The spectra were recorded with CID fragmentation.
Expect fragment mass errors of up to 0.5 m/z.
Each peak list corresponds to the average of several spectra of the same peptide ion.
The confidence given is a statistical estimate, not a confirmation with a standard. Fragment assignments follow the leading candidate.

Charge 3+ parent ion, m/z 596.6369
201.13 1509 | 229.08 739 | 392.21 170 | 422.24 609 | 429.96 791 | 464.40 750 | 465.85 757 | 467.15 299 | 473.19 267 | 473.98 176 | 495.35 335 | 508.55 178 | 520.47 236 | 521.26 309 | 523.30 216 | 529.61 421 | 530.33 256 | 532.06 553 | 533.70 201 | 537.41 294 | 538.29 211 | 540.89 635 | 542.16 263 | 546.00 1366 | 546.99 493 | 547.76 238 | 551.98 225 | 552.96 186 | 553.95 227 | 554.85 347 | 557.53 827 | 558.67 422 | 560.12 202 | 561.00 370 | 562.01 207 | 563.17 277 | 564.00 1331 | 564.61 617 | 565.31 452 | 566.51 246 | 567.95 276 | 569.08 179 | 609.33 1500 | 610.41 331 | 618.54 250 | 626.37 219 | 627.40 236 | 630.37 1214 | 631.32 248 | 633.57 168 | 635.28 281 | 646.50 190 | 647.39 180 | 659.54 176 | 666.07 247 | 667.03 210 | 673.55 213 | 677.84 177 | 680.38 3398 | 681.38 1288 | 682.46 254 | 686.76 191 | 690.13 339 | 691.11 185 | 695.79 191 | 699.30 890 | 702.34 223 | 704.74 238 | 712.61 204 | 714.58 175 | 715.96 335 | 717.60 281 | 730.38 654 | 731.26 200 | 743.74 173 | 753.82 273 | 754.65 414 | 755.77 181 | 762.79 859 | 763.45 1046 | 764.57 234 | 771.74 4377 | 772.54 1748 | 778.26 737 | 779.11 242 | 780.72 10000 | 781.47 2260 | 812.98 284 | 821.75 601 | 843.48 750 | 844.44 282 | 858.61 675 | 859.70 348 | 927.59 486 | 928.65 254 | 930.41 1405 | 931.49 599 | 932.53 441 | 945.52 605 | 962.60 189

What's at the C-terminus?
Lysine [K].

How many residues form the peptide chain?
Length: 15 residues.

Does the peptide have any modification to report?
Negative.

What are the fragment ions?
a2 at 201.13, b2 at 229.08, y4 at 495.35, b9-H2O(2+) at 546.00, y5 at 609.33, y5 M+1 at 610.41, y6 at 680.38, y6 M+1 at 681.38, y12(2+) at 699.30, b6 at 730.38, b6 M+1 at 731.26, y13(2+) at 780.72, y7 at 843.48, y7 M+1 at 844.44, b7 at 858.61, b7 M+1 at 859.70, y8 at 930.41, y8 M+1 at 931.49, b8 at 945.52

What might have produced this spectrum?
DIYKPIQSYANNFSK
Match confidence: 99%
Runners-up: -

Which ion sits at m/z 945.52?
That's b8 at m/z 945.52, in other words the first 8 residues (DIYKPIQS), charge 1+.

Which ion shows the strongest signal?
The ion y13(2+) accounts for m/z 780.72: the last 13 residues (YKPIQSYANNFSK), charge 2+.

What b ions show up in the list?
b2, b6, b7 and b8.